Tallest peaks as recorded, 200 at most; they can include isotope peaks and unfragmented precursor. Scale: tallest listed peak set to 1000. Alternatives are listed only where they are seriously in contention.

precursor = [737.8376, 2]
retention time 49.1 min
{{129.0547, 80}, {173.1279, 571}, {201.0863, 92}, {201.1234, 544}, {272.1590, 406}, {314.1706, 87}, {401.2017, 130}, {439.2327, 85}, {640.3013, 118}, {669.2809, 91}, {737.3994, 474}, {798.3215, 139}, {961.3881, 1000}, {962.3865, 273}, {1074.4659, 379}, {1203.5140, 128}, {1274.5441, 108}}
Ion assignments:
173.1279  a_2
201.0863  int(AE)
201.1234  b_2
272.1590  b_3
314.1706  int(LAE)
401.2017  b_4
439.2327  y_3
669.2809  y_5
798.3215  y_6
961.3881  y_7
962.3865  y_7 isotope
1074.4659  y_8
1203.5140  y_9
1274.5441  y_10
Putative peptide: SLAEIYEDDYTR
P(correct): 99%
Modifications: none
Calculated mass: 1473.6624 Da
Matched intensity: 86%
Cleavages seen: 7 of 11
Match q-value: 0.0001
Organism: Saccharomyces cerevisiae
Observed mass: 1473.661 Da
Residues whose order the peaks leave open: S1-L2, Y10-R12

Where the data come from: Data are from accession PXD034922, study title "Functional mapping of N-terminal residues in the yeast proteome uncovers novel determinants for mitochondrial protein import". The specimen is from Saccharomyces cerevisiae. IgG affinity purification of protein A-tagged NAT subunits with ribosomes; overnight trypsin digestion; nanoLC C18 50 cm column, 98 min gradient; Q Exactive Plus, positive mode, Top20 data-dependent HCD. The protease here was trypsin. Fragmentation by HCD.